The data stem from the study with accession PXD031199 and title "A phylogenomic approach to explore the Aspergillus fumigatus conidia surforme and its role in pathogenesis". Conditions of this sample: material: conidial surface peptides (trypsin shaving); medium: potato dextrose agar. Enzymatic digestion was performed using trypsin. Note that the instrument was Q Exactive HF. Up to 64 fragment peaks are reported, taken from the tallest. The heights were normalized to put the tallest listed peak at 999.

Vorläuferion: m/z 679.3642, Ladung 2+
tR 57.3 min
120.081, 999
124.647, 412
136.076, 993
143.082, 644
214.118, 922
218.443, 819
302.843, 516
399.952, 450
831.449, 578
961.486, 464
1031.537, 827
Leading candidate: AAALAELVWSGNR [85%]
Elemental formula: C60H96N18O18
Explained intensity: 39%
Backbone bonds with an ion: 4 of 12
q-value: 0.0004
Observed mass: 1356.714 Da
Peak identities:
120.081, 999 "?"
124.647, 412 "?"
136.076, 993 "?"
143.082, 644 "b2"
214.118, 922 "b3"
218.443, 819 "?"
302.843, 516 "?"
399.952, 450 "?"
831.449, 578 "y7"
961.486, 464 "?"
1031.537, 827 "y9"